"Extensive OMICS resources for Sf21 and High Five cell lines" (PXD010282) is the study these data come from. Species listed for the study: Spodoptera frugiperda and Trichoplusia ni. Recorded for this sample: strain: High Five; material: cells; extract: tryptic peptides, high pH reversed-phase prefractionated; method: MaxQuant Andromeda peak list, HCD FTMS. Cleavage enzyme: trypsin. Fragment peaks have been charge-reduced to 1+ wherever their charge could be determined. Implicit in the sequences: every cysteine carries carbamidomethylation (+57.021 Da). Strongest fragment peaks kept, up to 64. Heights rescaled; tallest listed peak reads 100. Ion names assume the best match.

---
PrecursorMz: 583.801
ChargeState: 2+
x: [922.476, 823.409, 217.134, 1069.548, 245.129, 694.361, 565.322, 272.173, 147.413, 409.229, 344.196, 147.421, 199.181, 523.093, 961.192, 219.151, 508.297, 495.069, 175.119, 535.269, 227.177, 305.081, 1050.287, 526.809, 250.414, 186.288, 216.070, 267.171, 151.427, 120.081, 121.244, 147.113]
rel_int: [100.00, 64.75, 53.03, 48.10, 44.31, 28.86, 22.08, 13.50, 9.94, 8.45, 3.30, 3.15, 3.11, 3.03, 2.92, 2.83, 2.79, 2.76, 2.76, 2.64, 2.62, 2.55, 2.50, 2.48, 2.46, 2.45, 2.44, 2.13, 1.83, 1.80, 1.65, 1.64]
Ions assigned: 175.119 = y1 | 272.173 = y2 | 409.229 = y3 | 508.297 = y4 | 565.322 = y5 | 694.361 = y6 | 823.409 = y7 | 922.476 = y8 | 1069.548 = y9 | 535.269 = y9^2+ | 245.129 = b2 | 344.196 = b3 | 217.134 = a2 | 120.081 = F immonium
Candidate peptides:
- PFVEEGVHPR: 99%
Chemical formula: C53H79N15O15 | Theoretical neutral mass: 1165.5880 Da | Cleavages seen: 9 of 9 | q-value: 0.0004